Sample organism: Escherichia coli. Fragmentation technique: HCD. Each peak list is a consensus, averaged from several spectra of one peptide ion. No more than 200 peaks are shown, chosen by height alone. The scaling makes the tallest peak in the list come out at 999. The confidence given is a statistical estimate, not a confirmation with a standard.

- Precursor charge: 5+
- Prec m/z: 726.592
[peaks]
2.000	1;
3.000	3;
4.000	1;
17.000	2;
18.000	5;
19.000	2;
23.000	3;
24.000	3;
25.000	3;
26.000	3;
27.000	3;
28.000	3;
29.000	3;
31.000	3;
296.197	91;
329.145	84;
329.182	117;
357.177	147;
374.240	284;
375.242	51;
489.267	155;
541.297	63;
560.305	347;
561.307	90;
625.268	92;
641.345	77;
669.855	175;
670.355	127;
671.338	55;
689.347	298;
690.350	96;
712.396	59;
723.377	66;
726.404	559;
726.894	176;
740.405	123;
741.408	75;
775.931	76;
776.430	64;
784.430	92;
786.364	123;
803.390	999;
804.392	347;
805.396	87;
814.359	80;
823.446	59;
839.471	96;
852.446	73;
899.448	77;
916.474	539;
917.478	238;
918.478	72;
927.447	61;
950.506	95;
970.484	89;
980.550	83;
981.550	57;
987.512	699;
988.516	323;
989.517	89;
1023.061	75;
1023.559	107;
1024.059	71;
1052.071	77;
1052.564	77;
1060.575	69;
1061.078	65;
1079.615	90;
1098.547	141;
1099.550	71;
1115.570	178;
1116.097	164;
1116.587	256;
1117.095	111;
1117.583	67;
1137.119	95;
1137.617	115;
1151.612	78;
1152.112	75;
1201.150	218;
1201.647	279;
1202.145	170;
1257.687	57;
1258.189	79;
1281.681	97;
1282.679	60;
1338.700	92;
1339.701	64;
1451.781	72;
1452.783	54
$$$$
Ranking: {"VAGEALSRPVVSDGLVLIHTSNGQLQALNEADGAVK": "confident"}
Mods: none; Matched intensity: 74%; Backbone bonds with an ion: 19 of 35; Order not fixed by the main ion series: V1-E4, A5-L6, S7-R8, P9-V10, S12-D13, L17-G23, G33-K36
Fragment assignments:
| m/z | ion |
|---|---|
| 803.390 | y8 |
| 987.512 | y10 |
| 916.474 | y9 |
| 560.305 | y6 |
| 804.392 | y8 isotope |
| 988.516 | y10 isotope |
| 689.347 | y7 |
| 374.240 | y4 |
| 1201.647 | b24^2 isotope |
| 917.478 | y9 isotope |
| 1201.150 | b24^2 |
| 1115.570 | y11 |
| 669.855 | b14^2 |
| 1202.145 | b24^2 2nd isotope |
| 489.267 | y5 |
| 357.177 | b4 |
| 1098.547 | y11-17 |
| 670.355 | b14^2 isotope |
| 786.364 | y8-17 |
| 329.182 | a4 |
| 1137.617 | b23^2 isotope |
| 1281.681 | b13 |
| 690.350 | y7 isotope |
| 1137.119 | b23^2 |
| 784.430 | b8 |
| 1338.700 | b14 |
| 296.197 | PVV internal |
| 1079.615 | b11 |
| 561.307 | y6 isotope |
| 989.517 | y10 2nd isotope |
| 970.484 | y10-17 |
| 805.396 | y8 2nd isotope |
| 329.145 | AGEA internal |
| 980.550 | b10 |
| 1258.189 | b25^2 isotope |
| 641.345 | b13^2 |
| 899.448 | y9-17 |
| 775.931 | b16^2 |
| 918.478 | y9 2nd isotope |
| 1451.781 | b15 |
| 1099.550 | y11-17 isotope |
| 776.430 | b16^2 isotope |
| 1339.701 | b14 isotope |
| 541.297 | b6 |
| 1282.679 | b13 isotope |
| 981.550 | b10 isotope |
| 1257.687 | b25^2 |
| 671.338 | y7-18 |
| 1452.783 | b15 isotope |
| 375.242 | y4 isotope |